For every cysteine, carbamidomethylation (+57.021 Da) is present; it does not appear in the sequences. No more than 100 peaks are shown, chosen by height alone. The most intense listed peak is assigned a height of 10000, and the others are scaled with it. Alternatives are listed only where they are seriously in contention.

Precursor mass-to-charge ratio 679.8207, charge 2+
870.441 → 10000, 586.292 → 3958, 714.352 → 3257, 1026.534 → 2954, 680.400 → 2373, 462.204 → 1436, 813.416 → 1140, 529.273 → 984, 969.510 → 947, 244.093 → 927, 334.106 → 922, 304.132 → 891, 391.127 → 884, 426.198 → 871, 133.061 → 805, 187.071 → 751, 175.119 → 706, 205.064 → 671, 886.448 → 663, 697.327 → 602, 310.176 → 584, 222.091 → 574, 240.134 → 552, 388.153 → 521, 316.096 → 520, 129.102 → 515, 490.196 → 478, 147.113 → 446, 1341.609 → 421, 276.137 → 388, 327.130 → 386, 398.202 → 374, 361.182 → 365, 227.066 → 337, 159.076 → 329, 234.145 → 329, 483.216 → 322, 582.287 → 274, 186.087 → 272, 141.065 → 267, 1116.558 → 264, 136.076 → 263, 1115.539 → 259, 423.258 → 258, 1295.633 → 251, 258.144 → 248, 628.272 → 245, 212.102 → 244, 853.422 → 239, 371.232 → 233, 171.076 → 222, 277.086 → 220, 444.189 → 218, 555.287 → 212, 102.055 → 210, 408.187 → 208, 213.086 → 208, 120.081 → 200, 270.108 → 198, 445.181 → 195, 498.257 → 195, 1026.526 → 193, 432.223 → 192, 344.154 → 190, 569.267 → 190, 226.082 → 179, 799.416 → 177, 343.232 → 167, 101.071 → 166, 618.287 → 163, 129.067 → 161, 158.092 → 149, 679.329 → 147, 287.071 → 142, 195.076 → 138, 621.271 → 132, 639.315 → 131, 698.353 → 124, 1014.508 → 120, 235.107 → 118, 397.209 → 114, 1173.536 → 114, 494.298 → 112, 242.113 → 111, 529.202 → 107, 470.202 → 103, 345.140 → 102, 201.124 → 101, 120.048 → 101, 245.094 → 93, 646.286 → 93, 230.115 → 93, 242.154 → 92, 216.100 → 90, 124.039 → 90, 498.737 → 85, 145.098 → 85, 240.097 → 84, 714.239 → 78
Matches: {"DQTQSTSLTYSK": "90%"}
PTMs: none; Precursor error: -6.8 ppm; Matched intensity: 10%; Bonds covered: 8 of 11; Protein match: Uncharacterized protein tnxba isoform X1 (tnxba, A0AC58HJB9); Residues: 316-327; Residues the ladder does not order: D1-Q2, T6-L8
Matched peaks:
- y1 +K, 147.113
- y2 +S, 234.145
- y3 +Y, 397.209
- y4 +T, 498.257
- y7 +TSL, 799.416
- y8 +S, 886.448
- y9 +Q, 1014.508
- y10 +T, 1115.539
- b2 +DQ, 244.093
- b3 +T, 345.140
- y1-H2O, 129.102
- b2-H2O, 226.082
- b2-NH3, 227.066
- b3-H2O, 327.130
- a2, 216.100
- immonium Q, 101.071
- immonium Y, 136.076
- b2+i, 245.094

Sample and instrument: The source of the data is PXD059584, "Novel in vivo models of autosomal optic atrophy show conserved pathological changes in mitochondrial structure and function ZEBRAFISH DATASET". Organism(s): Danio rerio. Sample conditions: material: larval heads. For digestion, trypsin was used. Run on Q Exactive. Where isotope peaks gave a fragment's charge, it was converted to its singly charged m/z.